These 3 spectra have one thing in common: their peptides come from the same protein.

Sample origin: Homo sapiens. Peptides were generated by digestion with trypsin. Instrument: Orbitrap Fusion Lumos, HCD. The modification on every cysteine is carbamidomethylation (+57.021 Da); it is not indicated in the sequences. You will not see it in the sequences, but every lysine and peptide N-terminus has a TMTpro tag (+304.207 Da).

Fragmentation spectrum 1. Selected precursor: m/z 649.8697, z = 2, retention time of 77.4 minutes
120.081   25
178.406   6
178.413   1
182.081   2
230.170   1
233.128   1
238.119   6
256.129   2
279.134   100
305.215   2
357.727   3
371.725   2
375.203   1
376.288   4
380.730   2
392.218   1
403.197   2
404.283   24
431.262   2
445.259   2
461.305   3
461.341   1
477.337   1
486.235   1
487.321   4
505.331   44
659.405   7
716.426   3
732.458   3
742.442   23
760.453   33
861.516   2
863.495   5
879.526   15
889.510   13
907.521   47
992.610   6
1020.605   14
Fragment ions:
182.08,y1
279.13,y2
392.22,y3
404.28,b1
505.33,b2
659.41,b4
760.45,b5
907.52,b6
1020.61,b7
487.32,b2-H2O
742.44,b5-H2O
889.51,b6-H2O
376.29,a1
477.34,a2
732.46,a5
879.53,a6
992.61,a7
238.12,int(TPG-H2O)
256.13,int(TPG)
403.20,int(PGTF)
120.08,immonium F
305.22,whole tag
Leading candidate: VTPGTFIPY
Assignment confidence: 99%
Could also be: none in contention

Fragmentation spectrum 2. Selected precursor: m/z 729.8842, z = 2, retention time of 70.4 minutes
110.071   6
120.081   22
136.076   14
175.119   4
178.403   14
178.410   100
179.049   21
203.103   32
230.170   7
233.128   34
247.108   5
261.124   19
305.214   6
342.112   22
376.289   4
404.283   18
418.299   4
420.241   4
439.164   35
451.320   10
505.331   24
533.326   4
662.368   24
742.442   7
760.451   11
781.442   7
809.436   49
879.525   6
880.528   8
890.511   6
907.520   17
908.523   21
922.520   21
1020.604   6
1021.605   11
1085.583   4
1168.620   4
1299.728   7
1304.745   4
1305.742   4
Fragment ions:
179.05,y1
342.11,y2
439.16,y3
404.28,b1
505.33,b2
760.45,b5
907.52,b6
1020.60,b7
742.44,b5-H2O
376.29,a1
879.53,a6
120.08,immonium F
136.08,immonium Y
305.21,whole tag
Leading candidate: VTPGTFIPYC
Assignment confidence: 99%
Could also be: none in contention

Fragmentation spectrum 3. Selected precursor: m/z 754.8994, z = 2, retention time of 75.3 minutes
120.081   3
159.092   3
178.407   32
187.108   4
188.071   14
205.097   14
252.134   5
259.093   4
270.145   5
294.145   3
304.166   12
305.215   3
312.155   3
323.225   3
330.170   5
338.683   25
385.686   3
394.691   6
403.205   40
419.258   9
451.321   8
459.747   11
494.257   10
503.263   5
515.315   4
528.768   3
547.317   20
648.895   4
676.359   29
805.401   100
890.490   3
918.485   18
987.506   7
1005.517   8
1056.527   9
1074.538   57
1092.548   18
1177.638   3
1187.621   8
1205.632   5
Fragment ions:
205.10,y1
304.17,y2
419.26,b1
547.32,b2
676.36,b3
805.40,b4
918.49,b5
1005.52,b6
1092.55,b7
1205.63,b8
987.51,b6-H2O
1074.54,b7-H2O
1187.62,b8-H2O
890.49,a5
1177.64,a8
259.09,int(EE)
159.09,immonium W
305.22,whole tag
Leading candidate: NQEELSSLVW
Assignment confidence: 99%
Could also be: none in contention

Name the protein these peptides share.
C-Jun-amino-terminal kinase-interacting protein 4 (SPAG9, O60271).

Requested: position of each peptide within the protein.
NQEELSSLVW (750-759), VTPGTFIPY (1201-1209), VTPGTFIPYC (1201-1210).

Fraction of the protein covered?
They cover 2% of the protein, 20 of its 1321 residues.